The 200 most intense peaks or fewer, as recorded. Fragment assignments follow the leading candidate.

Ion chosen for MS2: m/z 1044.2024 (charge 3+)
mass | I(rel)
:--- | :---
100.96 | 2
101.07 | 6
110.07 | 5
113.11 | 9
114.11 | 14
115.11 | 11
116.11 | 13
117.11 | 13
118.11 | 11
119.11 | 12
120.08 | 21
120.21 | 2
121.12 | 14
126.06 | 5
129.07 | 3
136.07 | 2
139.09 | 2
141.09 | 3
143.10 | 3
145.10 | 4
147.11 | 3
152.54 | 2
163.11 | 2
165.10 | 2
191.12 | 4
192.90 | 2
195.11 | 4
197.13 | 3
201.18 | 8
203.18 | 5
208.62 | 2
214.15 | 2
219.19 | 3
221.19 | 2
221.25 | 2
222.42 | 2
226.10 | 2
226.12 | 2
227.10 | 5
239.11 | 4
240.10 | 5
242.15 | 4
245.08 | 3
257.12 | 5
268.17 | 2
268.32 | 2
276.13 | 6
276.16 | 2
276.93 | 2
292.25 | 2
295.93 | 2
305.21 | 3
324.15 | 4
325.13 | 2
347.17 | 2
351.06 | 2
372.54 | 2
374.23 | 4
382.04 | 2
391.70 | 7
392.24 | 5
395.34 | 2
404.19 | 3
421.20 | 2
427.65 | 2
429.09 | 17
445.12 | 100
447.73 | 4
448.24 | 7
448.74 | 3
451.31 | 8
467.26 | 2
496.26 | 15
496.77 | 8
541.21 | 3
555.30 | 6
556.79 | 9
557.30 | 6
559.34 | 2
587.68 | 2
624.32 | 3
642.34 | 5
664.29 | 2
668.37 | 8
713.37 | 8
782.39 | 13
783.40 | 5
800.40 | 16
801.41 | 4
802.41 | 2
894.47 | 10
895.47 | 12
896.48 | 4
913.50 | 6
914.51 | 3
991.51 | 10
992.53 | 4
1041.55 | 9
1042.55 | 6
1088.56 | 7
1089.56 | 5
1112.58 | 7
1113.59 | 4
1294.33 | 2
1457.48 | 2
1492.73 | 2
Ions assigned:
b5 800.40
y6 2+ 496.26
reporter ion 121.12
reporter ion 114.11
reporter ion 116.11
reporter ion 117.11
b5-H2O 782.39
b6-H2O 895.47
reporter ion 119.11
reporter ion 118.11
reporter ion 115.11
y5 894.47
y6 991.51
b7 1041.55
reporter ion 113.11
y6 2+ iso1 496.77
y1 451.31
y3 668.37
b4 713.37
b8 1112.58
y7 1088.56
b6 913.50
immonium Q 101.07
b2 555.30
b7 iso1 1042.55
b3 642.34
y7 iso1 1089.56
b1 392.24
b5-H2O iso1 783.40
b8 iso1 1113.59
b5 iso1 801.41
internal EPP 324.15
y5 2+ 447.73
b6-H2O iso1 896.48
internal PPEGC[+57.0215] 541.21
b6 iso1 914.51
b3-H2O 624.32
internal FQQ 404.19
tag ion 305.21
b5 iso2 802.41
internal QAF 347.17
internal EPPP 421.20
immonium Y 136.07
Peptide: [+304.2054]-SYSASIQAFQQIAVDEPPPEGC[+57.0215]K[+304.2054] - secure, 99%
Modified residues: an iTRAQ 8-plex tag on the N-terminus, carbamidomethylation on C22 and an iTRAQ 8-plex tag on K23 | Elemental formula: C124[13C]14H216N34[15N]2O44S | Calculated mass: 3129.5902 Da | Mass error: -1.5 ppm | Cleavages seen: 13 of 22 | Order not shown by the fragments: F9-E16, P19-E20, G21-C22

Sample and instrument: Sample from Rattus rattus. The sample: material: INS-1E insulinoma cells; strain: INS-1E. Proteolytic enzyme: trypsin. Instrument and fragmentation method: LTQ Orbitrap Velos, HCD.